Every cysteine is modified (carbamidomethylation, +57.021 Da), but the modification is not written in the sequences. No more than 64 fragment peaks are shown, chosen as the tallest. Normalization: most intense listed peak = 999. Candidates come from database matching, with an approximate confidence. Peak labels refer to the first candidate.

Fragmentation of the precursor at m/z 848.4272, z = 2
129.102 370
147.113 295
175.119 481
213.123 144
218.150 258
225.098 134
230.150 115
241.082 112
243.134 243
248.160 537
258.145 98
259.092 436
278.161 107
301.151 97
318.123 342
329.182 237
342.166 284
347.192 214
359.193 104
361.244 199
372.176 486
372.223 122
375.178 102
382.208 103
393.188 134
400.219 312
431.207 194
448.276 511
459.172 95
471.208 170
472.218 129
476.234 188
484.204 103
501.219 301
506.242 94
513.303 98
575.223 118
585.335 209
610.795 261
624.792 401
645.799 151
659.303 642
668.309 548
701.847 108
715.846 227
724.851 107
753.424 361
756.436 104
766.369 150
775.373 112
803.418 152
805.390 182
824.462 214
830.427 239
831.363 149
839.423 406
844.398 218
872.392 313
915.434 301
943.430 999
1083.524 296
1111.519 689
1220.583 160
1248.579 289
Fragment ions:
mz,ion
147.113,y1
248.160,y2
361.244,y3
448.276,y4
585.335,y5
753.424,y7
824.462,y8
575.223,b4
872.392,b7
943.430,b8
472.218,b8^2
1111.519,b10
1248.579,b11
624.792,b11^2
668.309,b12^2
724.851,b13^2
775.373,b14^2
129.102,y1-H2O
230.150,y2-H2O
659.303,b12-H2O^2
715.846,b13-H2O^2
766.369,b14-H2O^2
844.398,a7
915.434,a8
1083.524,a10
1220.583,a11
839.423,parent-H2O^2
225.098,HS internal
393.188,PAHS internal
ID: ERECPTVAPAHSLTK
How sure: very likely, 95%
Could also be: n/a
Elemental formula: C71H118N22O24S
Calculated mass: 1694.8410 Da
Mass error: -0.7 ppm
Matched intensity: 57%
Cleavages seen: 8 of 14
From protein: LIM and calponin homology domains-containing protein 1 (LIMCH1, Q9UPQ0)
Location: 574-588
Taxon: Homo sapiens
Neutral mass: 1694.840 Da

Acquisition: The sample comes from Homo sapiens. Sample details: clinical group: histologically normal; time: fetal; material: brain; extract: basic reversed-phase peptide fractionation; method: basic reversed-phase fractionation, LTQ Orbitrap Elite; fraction: 21. The digest was prepared with trypsin. Fragmentation type: HCD.